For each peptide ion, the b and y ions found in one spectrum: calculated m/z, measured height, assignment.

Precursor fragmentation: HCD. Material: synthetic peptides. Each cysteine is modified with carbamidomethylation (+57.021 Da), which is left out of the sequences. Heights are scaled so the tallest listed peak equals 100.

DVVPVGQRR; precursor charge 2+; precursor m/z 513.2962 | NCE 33
175.119 16 y1
215.103 61 b2
258.654 1 y4 2+
308.188 1 y5 2+
314.171 8 b3
331.220 1 y2
356.714 100 y6 2+
406.248 31 y7 2+
411.224 2 b4
455.783 95 y8 2+
459.279 1 y3
516.300 6 y4
615.369 4 y5
712.421 59 y6
811.490 3 y7
851.473 6 b8

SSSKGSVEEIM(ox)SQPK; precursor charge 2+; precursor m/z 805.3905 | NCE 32
147.113 8 y1
244.166 100 y2
390.198 16 b4
446.206 8 b9 2+
447.220 18 b5
459.256 21 y4
534.252 16 b6
606.292 19 y5
633.320 23 b7
674.842 26 y12 2+
718.359 35 y13 2+
719.376 12 y6
761.875 11 y14 2+
762.363 13 b8
848.418 18 y7
891.405 10 b9
977.461 51 y8
1004.490 10 b10
1076.529 19 y9
1163.561 19 y10
1220.583 92 y11
1238.557 10 b12
1366.615 24 b13

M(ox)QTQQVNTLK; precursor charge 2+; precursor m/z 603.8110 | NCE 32
147.113 32 y1
260.197 23 y2
276.101 69 b2
361.245 24 y3
377.149 20 b3
415.740 2 y7 2+
466.264 1 y8 2+
475.287 64 y4
505.208 5 b4
530.293 1 y9 2+
574.356 47 y5
633.266 9 b5
702.414 43 y6
732.334 6 b6
830.473 45 y7
846.377 2 b7
931.521 100 y8
947.425 2 b8
1059.579 10 y9

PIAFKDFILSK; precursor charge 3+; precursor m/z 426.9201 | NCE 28
147.113 28 y1
211.144 55 b2
234.145 40 y2
282.181 22 b3
336.689 21 b6 2+
347.229 45 y3
460.313 23 y4
499.289 27 y8 2+
534.808 100 y9 2+
591.350 77 y10 2+
607.381 20 y5
722.408 50 y6

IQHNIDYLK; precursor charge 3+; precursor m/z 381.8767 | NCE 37
147.113 100 y1
242.150 4 b2
260.197 45 y2
379.209 22 b3
423.260 21 y3
451.740 3 y7 2+
493.252 12 b4
538.287 14 y4
651.371 3 y5
721.363 3 b6
765.414 6 y6

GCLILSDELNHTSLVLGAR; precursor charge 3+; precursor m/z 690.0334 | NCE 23
175.119 1 y1
218.059 25 b2
303.178 1 y3
331.143 37 b3
444.228 18 b4
477.280 1 y9 2+
534.301 3 y10 2+
557.312 7 b5
644.344 1 b6
655.365 1 y12 2+
712.878 11 y13 2+
756.394 54 y14 2+
812.936 100 y15 2+
816.494 1 y8
869.478 71 y16 2+
926.020 44 y17 2+

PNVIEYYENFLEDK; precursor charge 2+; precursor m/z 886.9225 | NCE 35
147.113 12 y1
212.103 100 b2
262.140 10 y2
311.171 78 b3
391.182 9 y3
424.255 8 b4
504.266 16 y4
553.298 8 b5
651.335 10 y5
716.361 3 b6
765.378 12 y6
894.420 9 y7
1057.484 15 y8
1220.547 14 y9
1349.590 21 y10
1462.674 11 y11
1561.742 4 y12
1675.785 2 y13

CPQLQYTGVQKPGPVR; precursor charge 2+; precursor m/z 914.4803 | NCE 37
175.119 29 y1
386.149 100 b3
428.262 27 y4
499.233 37 b4
525.314 27 y5
937.558 35 y9
1038.605 51 y10
1201.669 67 y11
1329.727 76 y12
1442.811 33 y13

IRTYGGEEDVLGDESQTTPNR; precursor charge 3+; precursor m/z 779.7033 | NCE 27
175.119 11 y1
386.215 100 y3
487.262 44 y4
511.233 58 b9 2+
534.303 7 b4
560.767 20 b10 2+
588.310 51 y5
609.291 14 y11 2+
617.309 11 b11 2+
645.820 8 b12 2+
703.333 13 b13 2+
716.369 29 y6
777.389 11 b7
780.860 84 y14 2+
803.401 48 y7
906.432 9 b8
932.443 13 y8
1021.458 71 b9
1047.470 21 y9
1104.492 89 y10
1120.527 73 b10
1217.576 27 y11
1233.611 22 b11
1534.702 8 b14

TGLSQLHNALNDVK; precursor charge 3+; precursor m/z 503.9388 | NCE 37
147.113 76 y1
159.076 56 b2
246.181 100 y2
272.160 7 b3
330.190 2 y6 2+
359.193 3 b4
361.208 10 y3
455.741 29 y8 2+
461.741 1 b9 2+
475.251 21 y4
487.251 2 b5
512.283 12 y9 2+
576.312 4 y10 2+
588.335 16 y5
619.828 39 y11 2+
659.372 26 y6
676.370 7 y12 2+
704.881 14 y13 2+
737.394 3 b7
773.415 52 y7
851.437 1 b8
910.474 47 y8
922.474 5 b9
1023.558 19 y9
1151.617 2 y10
1238.649 3 y11
1264.628 2 b12

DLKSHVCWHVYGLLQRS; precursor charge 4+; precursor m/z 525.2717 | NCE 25
106.050 32 y1
229.118 28 b2
252.150 12 y4 2+
291.156 7 b5 2+
340.690 5 b6 2+
388.519 13 b9 3+
390.210 29 y3
418.735 18 y7 2+
421.541 28 b10 3+
468.269 6 y8 2+
475.896 27 b11 3+
494.903 20 b12 3+
503.294 55 y4
532.598 7 b13 3+
581.291 22 y14 3+
581.304 22 b5
582.274 100 b9 2+
623.990 49 y15 3+
629.838 9 y10 2+
631.809 45 b10 2+
665.012 8 b16 3+
673.399 70 y6
680.373 48 b6
709.854 17 y11 2+
741.851 15 b12 2+
798.393 14 b13 2+
836.462 44 y7

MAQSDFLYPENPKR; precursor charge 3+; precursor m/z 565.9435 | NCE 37
175.119 16 y1
200.637 1 y3 2+
203.085 8 b2
257.658 1 y4 2+
303.214 1 y2
370.706 29 y6 2+
400.267 12 y3
452.238 10 y7 2+
508.780 1 y8 2+
514.310 21 y4
533.202 2 b5
643.352 13 y5
680.271 2 b6
683.344 1 y11 2+
740.405 100 y6
793.355 1 b7
903.468 33 y7
1016.552 11 y8
1163.621 4 y9
1278.648 1 y10
1365.680 3 y11